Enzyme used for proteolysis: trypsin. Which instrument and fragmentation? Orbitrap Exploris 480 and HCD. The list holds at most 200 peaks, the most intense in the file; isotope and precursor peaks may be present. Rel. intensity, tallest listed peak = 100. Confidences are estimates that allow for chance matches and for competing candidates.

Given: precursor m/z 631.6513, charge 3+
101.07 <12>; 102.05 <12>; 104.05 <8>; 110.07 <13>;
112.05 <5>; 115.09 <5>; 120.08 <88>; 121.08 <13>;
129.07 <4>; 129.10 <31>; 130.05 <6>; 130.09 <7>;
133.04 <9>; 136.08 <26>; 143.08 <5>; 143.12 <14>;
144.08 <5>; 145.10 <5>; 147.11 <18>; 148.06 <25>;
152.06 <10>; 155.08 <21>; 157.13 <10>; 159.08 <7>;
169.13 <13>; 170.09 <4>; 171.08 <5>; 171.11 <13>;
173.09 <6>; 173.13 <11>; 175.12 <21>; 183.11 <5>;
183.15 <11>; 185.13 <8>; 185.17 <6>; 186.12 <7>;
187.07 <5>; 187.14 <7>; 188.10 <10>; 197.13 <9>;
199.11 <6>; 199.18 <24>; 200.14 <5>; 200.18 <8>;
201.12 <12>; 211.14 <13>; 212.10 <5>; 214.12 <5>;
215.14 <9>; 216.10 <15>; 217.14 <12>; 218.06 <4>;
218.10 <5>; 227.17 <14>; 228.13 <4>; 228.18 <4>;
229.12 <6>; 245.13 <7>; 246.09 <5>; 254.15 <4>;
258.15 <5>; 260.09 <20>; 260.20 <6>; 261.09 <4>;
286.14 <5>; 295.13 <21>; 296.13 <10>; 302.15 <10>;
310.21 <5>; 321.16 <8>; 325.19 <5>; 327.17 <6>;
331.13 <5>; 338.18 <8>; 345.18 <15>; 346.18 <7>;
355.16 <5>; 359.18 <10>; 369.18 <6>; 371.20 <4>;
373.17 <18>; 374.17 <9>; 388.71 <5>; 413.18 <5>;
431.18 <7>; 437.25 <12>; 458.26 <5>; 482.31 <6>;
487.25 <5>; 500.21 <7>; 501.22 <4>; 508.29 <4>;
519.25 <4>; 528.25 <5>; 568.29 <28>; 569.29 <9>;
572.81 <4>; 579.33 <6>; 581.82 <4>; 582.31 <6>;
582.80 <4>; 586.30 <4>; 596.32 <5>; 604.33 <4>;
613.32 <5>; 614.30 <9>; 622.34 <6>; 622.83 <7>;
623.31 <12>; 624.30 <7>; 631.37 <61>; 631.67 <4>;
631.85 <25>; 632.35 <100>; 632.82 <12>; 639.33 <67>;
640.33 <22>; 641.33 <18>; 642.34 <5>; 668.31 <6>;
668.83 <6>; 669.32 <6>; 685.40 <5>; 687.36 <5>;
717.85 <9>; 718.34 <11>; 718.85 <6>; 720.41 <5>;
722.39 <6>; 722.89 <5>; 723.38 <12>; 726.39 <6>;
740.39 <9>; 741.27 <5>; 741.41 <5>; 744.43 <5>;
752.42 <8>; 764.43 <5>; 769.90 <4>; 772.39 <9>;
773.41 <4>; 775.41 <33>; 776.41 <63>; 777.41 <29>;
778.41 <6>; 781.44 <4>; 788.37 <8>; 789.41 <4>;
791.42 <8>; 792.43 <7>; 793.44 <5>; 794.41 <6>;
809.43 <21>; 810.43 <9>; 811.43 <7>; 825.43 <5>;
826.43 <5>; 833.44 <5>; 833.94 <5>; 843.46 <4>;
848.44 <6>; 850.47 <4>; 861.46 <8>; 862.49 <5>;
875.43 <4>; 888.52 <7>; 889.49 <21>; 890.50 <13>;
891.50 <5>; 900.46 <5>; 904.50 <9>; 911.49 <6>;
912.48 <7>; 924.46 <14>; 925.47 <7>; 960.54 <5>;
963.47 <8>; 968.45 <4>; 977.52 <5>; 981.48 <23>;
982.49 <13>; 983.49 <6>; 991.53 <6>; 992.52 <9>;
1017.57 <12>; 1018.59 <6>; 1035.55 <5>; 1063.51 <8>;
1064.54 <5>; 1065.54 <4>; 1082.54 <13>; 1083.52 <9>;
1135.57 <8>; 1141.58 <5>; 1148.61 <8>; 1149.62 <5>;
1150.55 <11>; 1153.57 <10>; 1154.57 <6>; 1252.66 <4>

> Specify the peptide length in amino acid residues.
Residue count: 18.

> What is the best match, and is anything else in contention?
NTTNPLVATGDGIAMVYR
Confidence: 90%

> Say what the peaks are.
y5	639.33
y4	568.29
immonium Y	136.08
y9	981.48
y5 iso1	640.33
y1	175.12
y7	809.43
b2	216.10
y8	924.46
y10	1082.54
y9 iso1	982.49
b6-H2O	623.31
y3	437.25
y11	1153.57
a2	188.10
y4 iso1	569.29
y7 iso1	810.43
b7	740.39
y6	752.42
immonium M	104.05
y2	338.18
y2-NH3	321.16
y9-H2O	963.47
b6-NH3	624.30
y7 iso2	811.43
b9	912.48
y11 iso1	1154.57
b8-NH3	794.41
b7-H2O	722.39
y9 iso2	983.49
internal PLV	310.21
b4-H2O	413.18
internal DGI	286.14